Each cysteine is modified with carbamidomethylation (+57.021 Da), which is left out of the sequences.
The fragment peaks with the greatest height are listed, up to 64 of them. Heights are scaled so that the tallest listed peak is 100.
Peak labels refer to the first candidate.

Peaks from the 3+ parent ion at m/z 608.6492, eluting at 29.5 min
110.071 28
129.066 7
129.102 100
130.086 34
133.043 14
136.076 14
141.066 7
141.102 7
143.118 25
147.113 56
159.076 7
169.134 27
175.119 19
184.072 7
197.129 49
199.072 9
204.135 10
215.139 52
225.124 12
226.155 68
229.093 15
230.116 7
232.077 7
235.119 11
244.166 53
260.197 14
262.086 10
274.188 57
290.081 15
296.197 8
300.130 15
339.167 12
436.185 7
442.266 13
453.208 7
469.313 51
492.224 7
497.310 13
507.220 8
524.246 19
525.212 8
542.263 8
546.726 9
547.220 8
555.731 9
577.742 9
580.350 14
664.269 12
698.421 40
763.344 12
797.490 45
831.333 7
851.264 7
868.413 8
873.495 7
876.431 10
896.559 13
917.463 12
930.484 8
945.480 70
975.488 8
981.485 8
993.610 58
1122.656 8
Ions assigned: 147.113 = y1; 244.166 = y2; 469.313 = y4; 698.421 = y6; 797.490 = y7; 896.559 = y8; 993.610 = y9; 497.310 = y9++; 1122.656 = y10; 542.263 = b5; 831.333 = b7; 129.102 = y1-H2O; 130.086 = y1-NH3; 226.155 = y2-H2O; 580.350 = y5-NH3; 225.124 = b2-H2O; 339.167 = b3-H2O; 453.208 = b4-H2O; 524.246 = b5-H2O; 215.139 = a2; 296.197 = internal PVV; 300.130 = internal NNA; 133.043 = Imm-C(cam)
Sequence: ELNNACEPVVTQPKPK, probability 0.99
Modifications: only the fixed ones | Molecular formula: C78H130N22O26S | Intensity explained: 54% | Bonds covered: 9 of 15 | Organism: Oryctolagus cuniculus | Order not shown by the fragments: E1-A5, T11-Q12, P13-K14

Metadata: Source species: Oryctolagus cuniculus. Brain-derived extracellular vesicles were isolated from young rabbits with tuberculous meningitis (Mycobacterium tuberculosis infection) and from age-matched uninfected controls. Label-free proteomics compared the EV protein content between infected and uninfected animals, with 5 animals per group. The sample: material: brain-derived extracellular vesicles. Enzymatic digestion was performed using trypsin. Analysis was carried out on Orbitrap Exploris 240.